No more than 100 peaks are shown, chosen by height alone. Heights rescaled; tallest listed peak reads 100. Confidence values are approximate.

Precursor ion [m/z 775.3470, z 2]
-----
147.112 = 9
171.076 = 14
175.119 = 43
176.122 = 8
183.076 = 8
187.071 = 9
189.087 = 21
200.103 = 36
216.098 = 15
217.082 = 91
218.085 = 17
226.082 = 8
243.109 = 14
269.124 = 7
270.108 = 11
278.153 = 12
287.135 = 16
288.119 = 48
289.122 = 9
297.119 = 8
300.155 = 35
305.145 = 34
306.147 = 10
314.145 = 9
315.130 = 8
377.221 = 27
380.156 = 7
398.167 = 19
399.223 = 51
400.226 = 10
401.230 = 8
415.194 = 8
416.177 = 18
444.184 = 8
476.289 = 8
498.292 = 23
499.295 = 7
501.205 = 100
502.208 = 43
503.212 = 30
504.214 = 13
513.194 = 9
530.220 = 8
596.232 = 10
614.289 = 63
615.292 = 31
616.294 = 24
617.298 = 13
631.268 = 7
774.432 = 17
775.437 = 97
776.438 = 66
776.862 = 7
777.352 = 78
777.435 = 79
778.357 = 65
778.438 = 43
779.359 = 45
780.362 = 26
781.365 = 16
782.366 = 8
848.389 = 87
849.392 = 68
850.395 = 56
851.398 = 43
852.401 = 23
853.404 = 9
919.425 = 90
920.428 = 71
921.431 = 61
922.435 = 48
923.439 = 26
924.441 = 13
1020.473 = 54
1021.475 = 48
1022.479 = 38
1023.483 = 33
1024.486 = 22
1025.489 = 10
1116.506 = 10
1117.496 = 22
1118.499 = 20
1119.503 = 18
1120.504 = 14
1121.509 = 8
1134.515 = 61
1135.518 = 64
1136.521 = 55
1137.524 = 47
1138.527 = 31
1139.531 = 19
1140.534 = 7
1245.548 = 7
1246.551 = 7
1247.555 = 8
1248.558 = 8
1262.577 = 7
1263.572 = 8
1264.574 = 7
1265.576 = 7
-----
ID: TDAQNTAAYIGN(-nh3)GDR (70%)
Measured neutral mass: 1548.679 Da
Labelled peaks:
| m/z | ion |
|---|---|
| 175.119 | y1 |
| 444.184 | y4 |
| 501.205 | y5 |
| 614.289 | y6 |
| 777.352 | y7 |
| 848.389 | y8 |
| 919.425 | y9 |
| 1020.473 | y10 |
| 1134.515 | y11 |
| 1262.577 | y12 |
| 217.082 | b2 |
| 288.119 | b3 |
| 416.177 | b4 |
| 530.220 | b5 |
| 631.268 | b6 |
| 1116.506 | y11-H2O |
| 1117.496 | y11-NH3 |
| 1245.548 | y12-NH3 |
| 270.108 | b3-H2O |
| 398.167 | b4-H2O |
| 513.194 | b5-NH3 |
| 189.087 | a2 |
| 187.071 | internal DA |
| 200.103 | internal AQ |
| 216.098 | internal NT |
| 243.109 | internal QN |
| 269.124 | internal NTA-H2O |
| 287.135 | internal NTA |
| 314.145 | internal AQN |
| 315.130 | internal DAQ |
| 415.194 | internal AQNT |
| 176.122 | y1 isotope |
| 218.085 | b2 isotope |
| 289.122 | b3 isotope |
| 502.208 | y5 isotope |
| 503.212 | y5 2nd isotope |
| 504.214 | y5 3rd isotope |
| 615.292 | y6 isotope |
| 616.294 | y6 2nd isotope |
| 617.298 | y6 3rd isotope |
| 778.357 | y7 isotope |
| 779.359 | y7 2nd isotope |
| 780.362 | y7 3rd isotope |
| 849.392 | y8 isotope |
| 850.395 | y8 2nd isotope |
| 851.398 | y8 3rd isotope |
| 920.428 | y9 isotope |
| 921.431 | y9 2nd isotope |
| 922.435 | y9 3rd isotope |
| 1021.475 | y10 isotope |
| 1022.479 | y10 2nd isotope |
| 1023.483 | y10 3rd isotope |
| 1118.499 | y11-NH3 isotope |
| 1119.503 | y11-NH3 2nd isotope |
| 1120.504 | y11-NH3 3rd isotope |
| 1135.518 | y11 isotope |
| 1136.521 | y11 2nd isotope |
| 1137.524 | y11 3rd isotope |
| 1246.551 | y12-NH3 isotope |
| 1247.555 | y12-NH3 2nd isotope |
| 1248.558 | y12-NH3 3rd isotope |
| 1263.572 | y12 isotope |
| 1264.574 | y12 2nd isotope |
| 1265.576 | y12 3rd isotope |

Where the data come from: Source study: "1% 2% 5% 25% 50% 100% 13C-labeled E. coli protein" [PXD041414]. Sample origin: Escherichia coli. Proteolysis: trypsin. Acquired on Orbitrap Fusion with HCD.